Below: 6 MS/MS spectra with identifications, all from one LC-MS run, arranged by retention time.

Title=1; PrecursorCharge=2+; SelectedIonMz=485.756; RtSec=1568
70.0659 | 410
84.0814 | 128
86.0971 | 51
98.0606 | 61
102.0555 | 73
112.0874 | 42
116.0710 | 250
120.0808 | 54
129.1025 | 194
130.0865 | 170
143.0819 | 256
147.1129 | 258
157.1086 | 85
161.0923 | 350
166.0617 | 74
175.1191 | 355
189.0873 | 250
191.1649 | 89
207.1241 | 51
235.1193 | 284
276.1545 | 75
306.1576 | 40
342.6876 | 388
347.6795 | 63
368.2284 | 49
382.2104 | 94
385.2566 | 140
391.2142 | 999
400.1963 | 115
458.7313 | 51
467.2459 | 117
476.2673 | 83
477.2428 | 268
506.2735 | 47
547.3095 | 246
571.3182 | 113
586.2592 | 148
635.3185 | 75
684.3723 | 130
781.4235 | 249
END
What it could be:
  STPHASLEK at M+1, probability 90%
Bond coverage: 6 of 8 | Measured neutral mass: 969.497 Da (M+1 peak) | Residues the ladder does not order: S1-T2, S6-L7
Assigned peaks:
imm(P)	70.0659
imm(K-NH3)	84.0814
imm(L/I)	86.0971
imm(E)	102.0555
y1-H2O	129.1025
y1-NH3	130.0865
y1	147.1129
a2	161.0923
b2	189.0873
PH-CO internal	207.1241
PH internal	235.1193
y2	276.1545
PHA internal	306.1576
y6(2+)	342.6876
b7(2+)	347.6795
y7-H2O(2+)	382.2104
y7(2+)	391.2142
y4	476.2673
PHASL internal	506.2735
y5	547.3095
PHASLE internal	635.3185
y6	684.3723
y7	781.4235

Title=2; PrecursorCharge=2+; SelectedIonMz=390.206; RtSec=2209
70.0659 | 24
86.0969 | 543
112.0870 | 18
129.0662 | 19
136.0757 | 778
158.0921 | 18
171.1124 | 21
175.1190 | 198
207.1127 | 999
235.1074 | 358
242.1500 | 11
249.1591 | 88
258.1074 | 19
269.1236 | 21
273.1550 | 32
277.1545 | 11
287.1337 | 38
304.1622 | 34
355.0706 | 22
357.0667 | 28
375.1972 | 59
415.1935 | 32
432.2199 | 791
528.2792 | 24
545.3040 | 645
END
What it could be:
  AYIGAER, probability 99%
Bond coverage: 5 of 6 | Measured neutral mass: 778.397 Da | Residues the ladder does not order: A1-Y2
Assigned peaks:
imm(L/I)	86.0969
imm(R-NH3)	112.0870
GA internal	129.0662
imm(Y)	136.0757
y1-NH3	158.0921
IG internal	171.1124
y1	175.1190
a2	207.1127
b2	235.1074
IGA internal	242.1500
YI-CO internal	249.1591
GAE internal	258.1074
y5(2+)	273.1550
YI internal	277.1545
y2-NH3	287.1337
y2	304.1622
y3	375.1972
y4-NH3	415.1935
y4	432.2199
y5-NH3	528.2792
y5	545.3040

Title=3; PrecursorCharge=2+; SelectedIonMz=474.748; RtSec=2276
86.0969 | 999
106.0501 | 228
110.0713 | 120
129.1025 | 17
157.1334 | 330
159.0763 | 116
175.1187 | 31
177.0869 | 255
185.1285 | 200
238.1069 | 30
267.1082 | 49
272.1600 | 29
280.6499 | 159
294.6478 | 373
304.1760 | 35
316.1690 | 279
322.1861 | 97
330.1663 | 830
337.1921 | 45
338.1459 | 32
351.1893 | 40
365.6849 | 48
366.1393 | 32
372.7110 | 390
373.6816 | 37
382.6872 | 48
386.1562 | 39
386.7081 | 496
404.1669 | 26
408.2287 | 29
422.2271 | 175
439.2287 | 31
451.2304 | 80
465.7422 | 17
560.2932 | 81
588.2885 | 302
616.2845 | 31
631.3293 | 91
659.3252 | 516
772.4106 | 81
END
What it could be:
  ALHEHALAS, probability 99%
Bond coverage: 8 of 8 | Measured neutral mass: 947.481 Da | Residues the ladder does not order: none
Assigned peaks:
imm(L/I)	86.0969
y1	106.0501
imm(H)	110.0713
a2	157.1334
y2-H2O	159.0763
y2	177.0869
b2	185.1285
HE internal	267.1082
y3-H2O	272.1600
b5(2+)	294.6478
b3-H2O	304.1760
b3	322.1861
b6(2+)	330.1663
EHA internal	338.1459
y7-H2O(2+)	373.6816
y7(2+)	382.6872
HEH-H2O internal	386.1562
b7(2+)	386.7081
HEH internal	404.1669
b8(2+)	422.2271
y8(2+)	439.2287
b4	451.2304
precursor-H2O(2+)	465.7422
a5	560.2932
b5	588.2885
a6	631.3293
b6	659.3252
b7	772.4106

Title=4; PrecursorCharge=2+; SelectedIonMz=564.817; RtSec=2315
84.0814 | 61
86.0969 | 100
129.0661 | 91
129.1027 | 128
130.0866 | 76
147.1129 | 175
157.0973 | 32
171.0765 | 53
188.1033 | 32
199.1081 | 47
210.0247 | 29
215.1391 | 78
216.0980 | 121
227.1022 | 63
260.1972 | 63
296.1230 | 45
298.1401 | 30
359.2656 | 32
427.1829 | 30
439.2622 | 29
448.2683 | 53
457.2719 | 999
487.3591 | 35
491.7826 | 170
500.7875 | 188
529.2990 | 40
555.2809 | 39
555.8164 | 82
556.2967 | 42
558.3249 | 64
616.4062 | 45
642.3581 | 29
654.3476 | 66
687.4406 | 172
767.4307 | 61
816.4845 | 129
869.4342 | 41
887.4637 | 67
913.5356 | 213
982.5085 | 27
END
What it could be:
  AGSPEAEKVIK, probability 99%
Bond coverage: 10 of 10 | Measured neutral mass: 1127.619 Da | Residues the ladder does not order: none
Assigned peaks:
imm(K-NH3)	84.0814
imm(L/I)	86.0969
b2	129.0661
y1-H2O	129.1027
y1-NH3	130.0866
y1	147.1129
a3	188.1033
PE-CO internal	199.1081
b3	216.0980
PE internal	227.1022
y2	260.1972
PEA internal	298.1401
y3	359.2656
PEAE internal	427.1829
y8-H2O(2+)	448.2683
y8(2+)	457.2719
y4	487.3591
y9-H2O(2+)	491.7826
y9(2+)	500.7875
y10(2+)	529.2990
PEAEK internal	555.2809
precursor-H2O(2+)	555.8164
y5	616.4062
PEAEKV internal	654.3476
y6	687.4406
y7	816.4845
b9	869.4342
y8	913.5356

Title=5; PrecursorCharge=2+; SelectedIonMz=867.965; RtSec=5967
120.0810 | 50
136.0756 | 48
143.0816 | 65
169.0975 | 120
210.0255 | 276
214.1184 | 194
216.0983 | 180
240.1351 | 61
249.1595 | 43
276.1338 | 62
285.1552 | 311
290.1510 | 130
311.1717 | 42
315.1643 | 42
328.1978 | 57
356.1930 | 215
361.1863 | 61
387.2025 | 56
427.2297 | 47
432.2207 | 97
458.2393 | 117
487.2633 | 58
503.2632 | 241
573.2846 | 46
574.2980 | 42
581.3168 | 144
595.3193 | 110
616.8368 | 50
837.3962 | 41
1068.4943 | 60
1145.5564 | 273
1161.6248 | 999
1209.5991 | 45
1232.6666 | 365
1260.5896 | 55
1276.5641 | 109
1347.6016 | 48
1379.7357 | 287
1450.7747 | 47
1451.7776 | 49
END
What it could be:
  AAAAAFAPQLLDYKER, probability 90%
Bond coverage: 7 of 15 | Measured neutral mass: 1733.915 Da | Residues the ladder does not order: P8-D12, Y13-R16
Assigned peaks:
imm(F)	120.0810
imm(Y)	136.0756
b2	143.0816
AP internal	169.0975
b3	214.1184
b4	285.1552
AAF internal	290.1510
a5	328.1978
b5	356.1930
AAAF internal	361.1863
AFAP internal	387.2025
b6	503.2632
b7	574.2980
y9(2+)	581.3168
y4	595.3193
y10(2+)	616.8368
y9	1161.6248
y10	1232.6666
y11	1379.7357
y12	1450.7747
y12+i	1451.7776

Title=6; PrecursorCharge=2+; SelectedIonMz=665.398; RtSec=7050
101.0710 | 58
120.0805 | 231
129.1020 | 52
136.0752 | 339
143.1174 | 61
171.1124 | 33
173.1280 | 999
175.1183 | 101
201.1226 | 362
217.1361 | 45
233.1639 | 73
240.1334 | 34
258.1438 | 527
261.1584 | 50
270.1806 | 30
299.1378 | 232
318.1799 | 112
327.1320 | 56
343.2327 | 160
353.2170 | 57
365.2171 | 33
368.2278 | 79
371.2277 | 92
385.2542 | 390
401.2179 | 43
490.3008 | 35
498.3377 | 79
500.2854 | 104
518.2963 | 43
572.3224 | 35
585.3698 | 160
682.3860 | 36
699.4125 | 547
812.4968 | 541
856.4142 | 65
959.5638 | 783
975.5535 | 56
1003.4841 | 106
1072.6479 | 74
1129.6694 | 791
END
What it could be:
  TVGLFINSIPLR, probability 99%
Bond coverage: 9 of 11 | Measured neutral mass: 1328.781 Da | Residues the ladder does not order: T1-V2, P10-L11
Assigned peaks:
imm(F)	120.0805
GL-CO internal	143.1174
GL internal	171.1124
a2	173.1280
y1	175.1183
b2	201.1226
LF-CO internal	233.1639
b3-H2O	240.1334
b3	258.1438
LF internal	261.1584
VGL internal	270.1806
GLF internal	318.1799
a4	343.2327
b4-H2O	353.2170
y3-NH3	368.2278
b4	371.2277
y3	385.2542
a5	490.3008
y4	498.3377
b5-H2O	500.2854
b5	518.2963
y5	585.3698
y6-NH3	682.3860
y6	699.4125
y7	812.4968
y8	959.5638
y9	1072.6479
y10	1129.6694

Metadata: Taxon: Pseudomonas aeruginosa PAO1. Sample details: strain: PAO1; material: cell lysate; medium: iron-starvation medium. Peptides were produced with trypsin as the protease. The instrument was Q Exactive.